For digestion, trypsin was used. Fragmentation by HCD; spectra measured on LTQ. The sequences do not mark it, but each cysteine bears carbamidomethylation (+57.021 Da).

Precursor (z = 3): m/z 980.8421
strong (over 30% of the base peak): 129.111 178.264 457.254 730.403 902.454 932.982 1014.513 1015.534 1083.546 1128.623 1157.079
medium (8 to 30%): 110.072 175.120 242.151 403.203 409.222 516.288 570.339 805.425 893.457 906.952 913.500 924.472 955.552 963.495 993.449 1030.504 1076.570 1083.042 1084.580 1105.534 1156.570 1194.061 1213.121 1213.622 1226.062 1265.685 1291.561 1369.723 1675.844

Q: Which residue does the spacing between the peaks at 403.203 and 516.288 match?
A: That is a gap of 113.085, so it matches leucine or isoleucine (L/I) (residue mass 113.084).

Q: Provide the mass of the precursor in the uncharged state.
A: The expression (m/z − 1.00728) × 3 evaluates to 2939.504 Da.

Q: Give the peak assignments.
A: 110.07 (immonium H); 175.12 (y1); 403.20 (b4); 409.22 (y3); 457.25 (b8^2+); 516.29 (b5); 730.40 (y6); 902.45 (y8); 906.95 (b15^2+); 913.50 (b8); 924.47 (y16-NH3^2+); 932.98 (y16^2+); 963.50 (b16^2+); 1014.51 (y17^2+); 1015.53 (y9); 1076.57 (b9); 1083.04 (y18^2+); 1083.55 (y18^2+ isotope); 1128.62 (y10); 1156.57 (y19^2+); 1157.08 (y19^2+ isotope); 1213.12 (y20^2+); 1213.62 (y20^2+ isotope); 1265.69 (y11); 1675.84 (b14)

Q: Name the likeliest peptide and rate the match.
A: IGTMLLFHYPTTWNHLLGDHAISFR
Estimated confidence: 0.99
Alternatives: none